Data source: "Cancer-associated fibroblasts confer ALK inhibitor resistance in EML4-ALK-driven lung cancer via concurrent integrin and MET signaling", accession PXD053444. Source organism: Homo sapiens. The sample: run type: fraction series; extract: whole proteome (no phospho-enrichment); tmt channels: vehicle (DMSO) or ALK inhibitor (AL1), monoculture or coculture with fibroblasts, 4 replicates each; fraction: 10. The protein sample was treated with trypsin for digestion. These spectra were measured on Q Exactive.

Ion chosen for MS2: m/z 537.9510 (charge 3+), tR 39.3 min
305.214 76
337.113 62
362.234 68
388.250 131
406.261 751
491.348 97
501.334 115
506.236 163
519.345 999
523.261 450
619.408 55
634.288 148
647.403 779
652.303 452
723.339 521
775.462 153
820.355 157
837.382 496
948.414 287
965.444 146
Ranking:
1. [TMTpro]-TLQQNAESRFN - secure
Calculated monoisotopic mass: 1610.8337 Da
Share of listed intensity explained: 96%
Bond coverage: 7 of 10
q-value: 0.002
Source protein: BAG family molecular chaperone regulator 2 (BAG2, O95816)
Position in protein: 201-211
Neutral mass: 1610.831 Da
Order not fixed by the main ion series: S8-N11
Fragment assignments:
305.214 76 intact tag
337.113 62 ?
362.234 68 ?
388.250 131 ?
406.261 751 b1
491.348 97 a2
501.334 115 b2-H2O
506.236 163 y4-NH3
519.345 999 b2
523.261 450 y4
619.408 55 a3
634.288 148 y5-H2O
647.403 779 b3
652.303 452 y5
723.339 521 y6
775.462 153 b4
820.355 157 y7-NH3
837.382 496 y7
948.414 287 y8-NH3
965.444 146 y8